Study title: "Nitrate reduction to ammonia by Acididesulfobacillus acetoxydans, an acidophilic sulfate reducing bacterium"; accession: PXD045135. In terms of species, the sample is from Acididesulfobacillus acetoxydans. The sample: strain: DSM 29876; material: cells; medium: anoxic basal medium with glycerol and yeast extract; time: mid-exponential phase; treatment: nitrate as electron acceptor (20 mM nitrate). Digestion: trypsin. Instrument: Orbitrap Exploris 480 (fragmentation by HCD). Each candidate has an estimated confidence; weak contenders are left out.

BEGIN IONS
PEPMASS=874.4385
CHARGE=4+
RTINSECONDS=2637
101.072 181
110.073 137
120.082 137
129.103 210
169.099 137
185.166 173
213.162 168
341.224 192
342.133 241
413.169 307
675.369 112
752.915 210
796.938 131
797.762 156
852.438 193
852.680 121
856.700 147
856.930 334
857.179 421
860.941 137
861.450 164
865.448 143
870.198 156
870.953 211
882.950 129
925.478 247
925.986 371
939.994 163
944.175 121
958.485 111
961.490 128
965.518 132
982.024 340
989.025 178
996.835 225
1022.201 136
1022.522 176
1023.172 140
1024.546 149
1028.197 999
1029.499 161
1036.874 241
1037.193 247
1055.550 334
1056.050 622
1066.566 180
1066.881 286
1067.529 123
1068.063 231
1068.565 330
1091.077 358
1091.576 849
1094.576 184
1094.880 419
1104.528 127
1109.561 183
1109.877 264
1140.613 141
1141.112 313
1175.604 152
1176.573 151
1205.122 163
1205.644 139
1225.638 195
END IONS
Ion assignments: 882.950 (y15^2) | 989.025 (y17^2) | 1024.546 (y18^2) | 1068.063 (y19^2) | 1225.638 (y22^2) | 1028.197 (y29^3) | 1109.561 (y31^3) | 169.099 (b2) | 413.169 (b4) | 856.930 (b18-H2O^2) | 870.198 (prec-NH3^4) | 342.133 (PED internal) | 101.072 (immonium Q) | 110.073 (immonium H) | 1068.565 (y19^2 iso1)
ID: APEDPGVGNAHTDVSAVLTELRQTQTLVSDMSR
Match probability: 0.60
Next best: anything else - 0.40
Precursor neutral mass: 3493.725 Da